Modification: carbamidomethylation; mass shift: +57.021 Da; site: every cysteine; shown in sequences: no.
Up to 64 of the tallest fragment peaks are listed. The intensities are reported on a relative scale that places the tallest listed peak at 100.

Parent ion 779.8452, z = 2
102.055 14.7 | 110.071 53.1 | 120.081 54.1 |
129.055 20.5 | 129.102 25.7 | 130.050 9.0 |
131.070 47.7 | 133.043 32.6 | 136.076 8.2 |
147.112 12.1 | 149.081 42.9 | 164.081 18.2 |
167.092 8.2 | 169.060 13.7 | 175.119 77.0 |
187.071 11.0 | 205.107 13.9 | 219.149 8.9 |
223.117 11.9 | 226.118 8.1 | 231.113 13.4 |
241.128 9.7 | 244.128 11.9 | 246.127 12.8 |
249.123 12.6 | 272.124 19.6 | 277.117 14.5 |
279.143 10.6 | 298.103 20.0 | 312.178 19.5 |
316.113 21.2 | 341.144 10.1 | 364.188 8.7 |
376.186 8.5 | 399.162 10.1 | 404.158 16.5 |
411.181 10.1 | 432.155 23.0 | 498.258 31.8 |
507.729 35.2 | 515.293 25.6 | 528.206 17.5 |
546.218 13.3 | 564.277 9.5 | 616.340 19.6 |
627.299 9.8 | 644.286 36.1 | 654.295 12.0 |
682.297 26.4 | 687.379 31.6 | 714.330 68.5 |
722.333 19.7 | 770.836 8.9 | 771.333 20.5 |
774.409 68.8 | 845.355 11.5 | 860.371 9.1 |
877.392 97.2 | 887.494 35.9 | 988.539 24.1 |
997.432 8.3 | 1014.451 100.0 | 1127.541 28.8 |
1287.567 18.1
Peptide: N[+0.9840]GVCLHYSEWHR (0.99)
Modifications: deamidation on N1; Precursor error: -1.6 ppm; Bonds covered: 10 of 11; Protein match: Trafficking protein particle complex subunit 1 (TRAPPC1, Q9Y5R8); Residues: 12-23; Organism: Homo sapiens; Residues the ladder does not order: G2-V3
Peak identities:
1014.451 → y7
877.392 → y6
175.119 → y1
714.330 → y5
110.071 → imm(H)
644.286 → y9 2+
507.729 → y7 2+
133.043 → imm(C(cam))
498.258 → y3
1127.541 → y8
682.297 → b6
432.155 → b4
771.333 → precursor-NH3 2+
722.333 → y11 2+
272.124 → b3
312.178 → y2
1287.567 → y9
528.206 → b5-NH3
404.158 → a4
102.055 → imm(E)
244.128 → a3
845.355 → b7
411.181 → internal CLH
627.299 → y4
564.277 → y8 2+
860.371 → y6-NH3
770.836 → precursor-H2O 2+
997.432 → y7-NH3
136.076 → imm(Y)

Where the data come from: This sample is of Homo sapiens origin. Recorded for this sample: run type: fraction series; strain: MHCC97H; material: cells; health: hepatocellular carcinoma; method: Q Exactive, data-dependent LC-MS/MS. Dissociation method: HCD.